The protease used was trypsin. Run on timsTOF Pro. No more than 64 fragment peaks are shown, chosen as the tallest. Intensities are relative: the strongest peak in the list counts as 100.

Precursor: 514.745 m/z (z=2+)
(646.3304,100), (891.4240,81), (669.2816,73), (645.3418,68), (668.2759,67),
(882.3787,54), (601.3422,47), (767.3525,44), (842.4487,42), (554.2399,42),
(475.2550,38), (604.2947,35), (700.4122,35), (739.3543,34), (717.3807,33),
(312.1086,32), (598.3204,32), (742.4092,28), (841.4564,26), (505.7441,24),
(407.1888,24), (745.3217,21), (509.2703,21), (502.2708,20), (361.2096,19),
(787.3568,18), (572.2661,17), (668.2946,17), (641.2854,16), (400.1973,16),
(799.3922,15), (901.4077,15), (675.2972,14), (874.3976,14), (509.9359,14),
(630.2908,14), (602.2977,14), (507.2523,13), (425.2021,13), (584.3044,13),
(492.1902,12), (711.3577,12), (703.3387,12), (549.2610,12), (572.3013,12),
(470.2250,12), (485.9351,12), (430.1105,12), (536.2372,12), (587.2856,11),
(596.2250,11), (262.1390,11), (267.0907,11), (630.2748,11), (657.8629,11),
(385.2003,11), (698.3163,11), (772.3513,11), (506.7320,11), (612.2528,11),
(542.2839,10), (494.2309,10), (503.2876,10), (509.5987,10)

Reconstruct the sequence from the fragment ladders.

The precursor appears at m/z 514.745 with charge 2+; its neutral mass is 1027.475 Da.

y ladder (C-terminus first), start = water + proton (19.018):
y2 262.1390: +243.1212 = a gap that fits D + K, or R + S (order open)
y3 361.2096: +99.0706 = V
y4 475.2550: +114.0454 = N
y5 604.2947: +129.0397 = E
y6 717.3807: +113.0860 = L/I
y7 891.4240: +174.0433 = C(+71.04)
How far from the last y ion to MH+? 137.06 = H

b series, N-terminal residue first, counted from a proton (1.007):
b2 312.1086: +311.1013 = a gap that fits C(+71.04) + H (order open)
b3 425.2021: +113.0935 = L/I
b4 554.2399: +129.0378 = E
b5 668.2759: +114.0360 = N
b6 767.3525: +99.0766 = V
b7 882.3787: +115.0262 = D
From the last b ion to the whole peptide (MH+, less water): 128.09 = K

We match the spectrum to HC(pam)LENVDK, calculated mass 1027.476 Da. The steps do not tell L from I, so the letters chosen there are not shown by the ladders.

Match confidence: almost certain
Peak labels:
m/z 262.1390: y2 +DK
m/z 361.2096: y3 +V
m/z 475.2550: y4 +N
m/z 604.2947: y5 +E
m/z 717.3807: y6 +L
m/z 891.4240: y7 +C(pam)
m/z 312.1086: b2 +HC(pam)
m/z 425.2021: b3 +L
m/z 554.2399: b4 +E
m/z 668.2759: b5 +N
m/z 767.3525: b6 +V
m/z 882.3787: b7 +D
m/z 874.3976: y7-NH3
m/z 407.1888: b3-H2O
m/z 536.2372: b4-H2O
m/z 739.3543: a6
m/z 505.7441: parent-H2O++